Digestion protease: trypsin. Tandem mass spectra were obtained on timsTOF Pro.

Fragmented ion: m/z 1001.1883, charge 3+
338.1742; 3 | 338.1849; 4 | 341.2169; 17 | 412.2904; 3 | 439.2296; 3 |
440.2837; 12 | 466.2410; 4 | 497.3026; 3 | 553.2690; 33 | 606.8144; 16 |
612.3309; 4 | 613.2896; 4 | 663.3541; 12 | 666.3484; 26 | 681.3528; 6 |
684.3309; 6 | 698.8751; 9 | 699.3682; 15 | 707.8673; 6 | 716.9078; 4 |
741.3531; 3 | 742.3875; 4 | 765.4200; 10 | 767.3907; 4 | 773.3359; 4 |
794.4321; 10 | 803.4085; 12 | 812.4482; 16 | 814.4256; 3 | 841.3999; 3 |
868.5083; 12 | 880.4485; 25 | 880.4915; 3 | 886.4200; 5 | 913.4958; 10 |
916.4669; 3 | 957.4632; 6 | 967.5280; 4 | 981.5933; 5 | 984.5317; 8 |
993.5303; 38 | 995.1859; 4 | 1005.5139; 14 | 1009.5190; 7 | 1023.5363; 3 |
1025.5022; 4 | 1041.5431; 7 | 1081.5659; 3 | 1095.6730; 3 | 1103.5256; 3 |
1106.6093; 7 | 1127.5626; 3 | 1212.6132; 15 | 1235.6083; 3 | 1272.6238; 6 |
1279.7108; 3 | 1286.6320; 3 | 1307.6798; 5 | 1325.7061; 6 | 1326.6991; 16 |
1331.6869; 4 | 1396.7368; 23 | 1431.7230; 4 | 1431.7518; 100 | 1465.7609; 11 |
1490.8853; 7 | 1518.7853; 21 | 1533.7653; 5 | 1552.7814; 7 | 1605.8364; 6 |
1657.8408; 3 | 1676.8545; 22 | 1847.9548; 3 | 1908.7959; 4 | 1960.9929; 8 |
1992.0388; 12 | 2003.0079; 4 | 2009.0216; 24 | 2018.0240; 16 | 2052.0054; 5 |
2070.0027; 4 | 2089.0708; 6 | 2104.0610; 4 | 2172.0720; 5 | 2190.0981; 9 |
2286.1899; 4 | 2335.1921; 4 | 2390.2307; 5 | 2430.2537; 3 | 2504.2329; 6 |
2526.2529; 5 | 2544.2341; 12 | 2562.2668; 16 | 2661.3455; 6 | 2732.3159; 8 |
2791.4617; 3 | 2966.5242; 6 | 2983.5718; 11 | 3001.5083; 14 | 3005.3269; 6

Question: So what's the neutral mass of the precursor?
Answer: (m/z − 1.00728) × 3 = 3000.543 Da.

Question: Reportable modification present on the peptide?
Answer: No, there is none to report.

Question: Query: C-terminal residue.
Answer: R, that is, arginine.

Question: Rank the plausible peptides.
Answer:
  VVAAVGDSLTAGNGIASSPNNILDVLSQYR | confident

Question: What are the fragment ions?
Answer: y12 (1431.75); y8 (993.53); y4 (553.27); y5 (666.35); y7 (880.45); b22 (2009.02); b16 (1396.74); y15 (1676.85); y13 (1518.79); b4 (341.22); y19 (2018.02); b9 (812.45); y25 (2562.27); b8 (699.37); b14 (1212.61); b5 (440.28); y25-18 (2544.23); y14(2+) (803.41); b17-18 (1465.76); b9-18 (794.43); y6 (765.42); b10 (913.50); y21 (2190.10); b11 (984.53); y18 (1960.99); y9 (1106.61); b12 (1041.54); b18-18 (1552.78); y19(2+) (1009.52); y14 (1605.84); b8-18 (681.35); y25-18(2+) (1272.62); y20 (2089.07); y12-17(2+) (707.87); y26 (2661.35); b15 (1325.71); b15-18 (1307.68); y23 (2390.23); y21-18 (2172.07); y3 (466.24); y22-17 (2286.19); y2 (338.18); b7 (612.33); precursor-18(3+) (995.19); internal-PNNI (439.23); b6 (497.30); a5 (412.29); b12-18 (1023.54)

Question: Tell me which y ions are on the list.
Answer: y2, y3, y4, y5, y6, y7, y8, y9, y12, y13, y14, y15, y18, y19, y20, y21, y23, y25 and y26.

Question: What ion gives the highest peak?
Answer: Identity of m/z 1431.7518: y12 - the last 12 residues (PNNILDVLSQYR), charge 1+.

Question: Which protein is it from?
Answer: Phospholipase B1, membrane-associated (A0A8C9ZD99, Sander lucioperca), residues 2 to 31.

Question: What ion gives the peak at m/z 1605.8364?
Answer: The ion observed at m/z 1605.8364 is y14. It represents the last 14 residues (SSPNNILDVLSQYR), charge 1+.